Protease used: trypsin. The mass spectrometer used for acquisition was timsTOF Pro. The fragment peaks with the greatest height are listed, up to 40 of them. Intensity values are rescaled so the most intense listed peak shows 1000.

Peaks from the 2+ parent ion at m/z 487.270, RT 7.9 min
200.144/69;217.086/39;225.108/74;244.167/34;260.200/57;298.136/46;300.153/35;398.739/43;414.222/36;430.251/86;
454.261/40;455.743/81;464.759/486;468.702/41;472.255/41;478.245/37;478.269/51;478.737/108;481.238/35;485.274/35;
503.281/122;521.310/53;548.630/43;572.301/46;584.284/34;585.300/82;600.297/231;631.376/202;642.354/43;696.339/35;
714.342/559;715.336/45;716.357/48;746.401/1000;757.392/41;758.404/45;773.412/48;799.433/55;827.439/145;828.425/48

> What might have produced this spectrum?
(cam)-GIDKNEIK
P(correct): 85%
Alternative assignments: something else, probability 15%

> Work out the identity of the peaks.
* 260.200 = y2
* 414.222 = b7 2+
* 430.251 = y7 2+
* 478.269 = parent-H2O 2+
* 485.274 = y4-H2O
* 503.281 = y4
* 585.300 = b5
* 631.376 = y5
* 696.339 = b6-H2O
* 714.342 = b6
* 746.401 = y6
* 799.433 = a7
* 827.439 = b7

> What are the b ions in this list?
b5, b6 and b7.

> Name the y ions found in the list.
y2, y4, y5, y6 and y7.

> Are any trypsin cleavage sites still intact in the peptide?
1, namely after K4.